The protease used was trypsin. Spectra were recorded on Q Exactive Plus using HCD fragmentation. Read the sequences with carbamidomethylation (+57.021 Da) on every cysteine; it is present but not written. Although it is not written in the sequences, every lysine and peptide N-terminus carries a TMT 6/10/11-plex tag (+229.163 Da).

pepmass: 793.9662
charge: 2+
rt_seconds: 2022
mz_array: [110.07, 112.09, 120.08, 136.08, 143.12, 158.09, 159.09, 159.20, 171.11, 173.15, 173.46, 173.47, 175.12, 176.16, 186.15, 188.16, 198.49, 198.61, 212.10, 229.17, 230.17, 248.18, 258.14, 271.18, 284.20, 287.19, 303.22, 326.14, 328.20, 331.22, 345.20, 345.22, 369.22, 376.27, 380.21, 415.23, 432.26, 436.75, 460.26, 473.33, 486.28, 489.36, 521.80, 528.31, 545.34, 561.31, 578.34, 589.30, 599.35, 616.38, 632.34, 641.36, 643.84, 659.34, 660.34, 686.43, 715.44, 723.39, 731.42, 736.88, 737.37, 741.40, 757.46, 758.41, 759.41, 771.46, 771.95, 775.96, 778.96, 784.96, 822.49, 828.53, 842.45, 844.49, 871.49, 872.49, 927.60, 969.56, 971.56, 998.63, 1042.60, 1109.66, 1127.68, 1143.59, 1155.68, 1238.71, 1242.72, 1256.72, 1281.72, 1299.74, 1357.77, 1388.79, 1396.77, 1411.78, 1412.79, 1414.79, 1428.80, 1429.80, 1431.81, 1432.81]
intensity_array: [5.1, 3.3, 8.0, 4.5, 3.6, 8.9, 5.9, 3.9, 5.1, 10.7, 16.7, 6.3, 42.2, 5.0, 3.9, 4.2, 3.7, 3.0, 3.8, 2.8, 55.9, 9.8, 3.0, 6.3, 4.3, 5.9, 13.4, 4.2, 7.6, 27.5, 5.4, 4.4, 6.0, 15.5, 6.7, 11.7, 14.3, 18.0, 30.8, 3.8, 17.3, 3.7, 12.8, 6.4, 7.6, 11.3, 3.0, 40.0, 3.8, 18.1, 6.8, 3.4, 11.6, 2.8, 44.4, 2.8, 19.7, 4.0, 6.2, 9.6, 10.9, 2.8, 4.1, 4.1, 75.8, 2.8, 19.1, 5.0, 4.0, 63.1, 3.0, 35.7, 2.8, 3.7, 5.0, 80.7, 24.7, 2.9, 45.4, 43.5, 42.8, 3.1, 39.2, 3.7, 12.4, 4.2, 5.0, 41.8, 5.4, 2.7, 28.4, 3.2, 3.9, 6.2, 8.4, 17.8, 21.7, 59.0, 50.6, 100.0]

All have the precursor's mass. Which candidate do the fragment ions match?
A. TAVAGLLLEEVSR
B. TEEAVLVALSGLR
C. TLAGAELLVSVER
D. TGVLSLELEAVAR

B

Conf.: secure
Peaks accounted for: 112.09 [Imm-R-NH3], 143.12 [AV-CO internal], 158.09 [y1-NH3], 171.11 [AV internal], 175.12 [y1], 230.17 [tag ion], 258.14 [LSG internal], 271.18 [y2-NH3], 284.20 [AVL internal], 303.22 [a1], 328.20 [y3-NH3], 331.22 [b1], 345.22 [y3], 415.23 [y4-NH3], 432.26 [y4], 460.26 [b2], 528.31 [y5-NH3], 545.34 [y5], 561.31 [a3], 589.30 [b3], 599.35 [y6-NH3], 616.38 [y6], 632.34 [a4], 660.34 [b4], 715.44 [y7], 731.42 [a5], 741.40 [b5-H2O], 759.41 [b5], 784.96 [p-H2O++], 828.53 [y8], 844.49 [a6], 872.49 [b6], 927.60 [y9], 971.56 [b7], 998.63 [y10], 1042.60 [b8], 1109.66 [y11-H2O], 1127.68 [y11], 1155.68 [b9], 1238.71 [y12-H2O], 1242.72 [b10], 1256.72 [y12], 1281.72 [b11-H2O], 1299.74 [b11]